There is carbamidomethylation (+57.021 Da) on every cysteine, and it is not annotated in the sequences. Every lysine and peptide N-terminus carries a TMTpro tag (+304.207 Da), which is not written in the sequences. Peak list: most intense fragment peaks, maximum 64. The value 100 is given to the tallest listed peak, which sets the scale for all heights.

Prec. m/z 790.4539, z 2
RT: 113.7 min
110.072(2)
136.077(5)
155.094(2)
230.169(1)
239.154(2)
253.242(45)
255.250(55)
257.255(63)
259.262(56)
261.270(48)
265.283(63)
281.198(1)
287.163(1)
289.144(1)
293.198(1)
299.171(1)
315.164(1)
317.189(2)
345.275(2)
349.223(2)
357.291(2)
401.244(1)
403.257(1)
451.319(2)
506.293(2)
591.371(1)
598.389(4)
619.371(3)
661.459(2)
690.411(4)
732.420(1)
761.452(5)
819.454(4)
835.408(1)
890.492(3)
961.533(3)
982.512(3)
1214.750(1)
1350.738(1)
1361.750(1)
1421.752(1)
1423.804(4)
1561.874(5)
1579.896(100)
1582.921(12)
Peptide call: SNLAEYFK (prob. 90%)
Modifications: only the fixed ones; Precursor error: +1.9 ppm; Cleavages seen: 6 of 7; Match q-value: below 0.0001; Observed mass: 1578.893 Da; Stretches of unproven order: S1-N2
Identified fragments: 451.319 (y1), 598.389 (y2), 761.452 (y3), 890.492 (y4), 961.533 (y5), 506.293 (b2), 619.371 (b3), 690.411 (b4), 819.454 (b5), 982.512 (b6), 591.371 (a3), 1579.896 (p), 136.077 (imm(Y))

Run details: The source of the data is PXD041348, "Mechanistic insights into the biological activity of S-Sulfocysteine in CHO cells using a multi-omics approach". Species of origin: Cricetulus griseus. Sample conditions: run type: fraction series; strain: CHO-K1 GS; material: cells; extract: tryptic peptides, high pH reversed-phase fraction; fraction: fraction 3. Digestion protease: trypsin. Tandem mass spectra were obtained on timsTOF Pro.